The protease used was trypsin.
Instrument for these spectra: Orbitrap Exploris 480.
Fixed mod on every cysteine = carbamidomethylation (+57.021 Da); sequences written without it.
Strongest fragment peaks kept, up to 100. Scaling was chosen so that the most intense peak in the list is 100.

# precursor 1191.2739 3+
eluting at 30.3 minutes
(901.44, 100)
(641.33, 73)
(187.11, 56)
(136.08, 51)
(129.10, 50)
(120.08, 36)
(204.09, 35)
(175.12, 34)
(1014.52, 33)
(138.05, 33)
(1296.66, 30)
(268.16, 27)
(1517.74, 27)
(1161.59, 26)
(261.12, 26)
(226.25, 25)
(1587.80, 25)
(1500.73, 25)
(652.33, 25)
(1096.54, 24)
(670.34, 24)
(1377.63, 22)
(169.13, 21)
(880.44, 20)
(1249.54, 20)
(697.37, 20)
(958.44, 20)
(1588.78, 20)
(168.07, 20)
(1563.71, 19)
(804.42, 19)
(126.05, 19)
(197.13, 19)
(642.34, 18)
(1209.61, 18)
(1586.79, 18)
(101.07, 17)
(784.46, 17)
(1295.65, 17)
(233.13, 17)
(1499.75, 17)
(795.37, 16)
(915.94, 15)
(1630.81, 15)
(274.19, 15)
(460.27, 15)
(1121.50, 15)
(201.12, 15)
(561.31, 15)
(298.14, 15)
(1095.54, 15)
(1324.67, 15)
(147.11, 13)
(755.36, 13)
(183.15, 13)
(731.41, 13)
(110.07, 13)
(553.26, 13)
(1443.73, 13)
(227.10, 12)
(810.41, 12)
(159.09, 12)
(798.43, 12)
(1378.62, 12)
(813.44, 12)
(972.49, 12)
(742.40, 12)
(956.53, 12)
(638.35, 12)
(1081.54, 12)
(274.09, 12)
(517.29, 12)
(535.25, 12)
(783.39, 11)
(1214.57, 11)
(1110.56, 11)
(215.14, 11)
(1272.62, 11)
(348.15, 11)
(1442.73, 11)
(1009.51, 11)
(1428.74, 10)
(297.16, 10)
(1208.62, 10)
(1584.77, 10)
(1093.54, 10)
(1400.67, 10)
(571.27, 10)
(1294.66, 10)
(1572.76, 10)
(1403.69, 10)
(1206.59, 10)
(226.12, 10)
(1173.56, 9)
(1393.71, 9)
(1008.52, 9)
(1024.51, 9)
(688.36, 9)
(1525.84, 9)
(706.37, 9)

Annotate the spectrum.
Imm-Q 101.07; Imm-F 120.08; Imm-Y 136.08; Imm-W 159.09; y1 175.12; y2 274.19; y3 460.27; b6-18 553.26; y4 561.31; b6 571.27; a7 642.34; b7-18 652.33; b7 670.34; b14-18^2+ 697.37; b14^2+ 706.37; y6 731.41; b8 798.43; b16-18^2+ 804.42; b16^2+ 813.44; y18^2+ 1024.51; b11-17 1093.54; y9 1095.54; b11 1110.56; b23-18^2+ 1173.56; y10 1208.62; y11 1295.65; b14-18 1393.71; y12 1442.73; y12 isotope 1443.73; y13 1499.75; y14 1586.79

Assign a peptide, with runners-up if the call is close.
ESGPSLVKPSQTLSLTCTVSGFSLNSYAVTWVR
How sure: confident, 98%
Alternative assignments: none in contention

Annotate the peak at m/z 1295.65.
Identity of m/z 1295.65: y11 - the last 11 residues (SLNSYAVTWVR), charge 1+.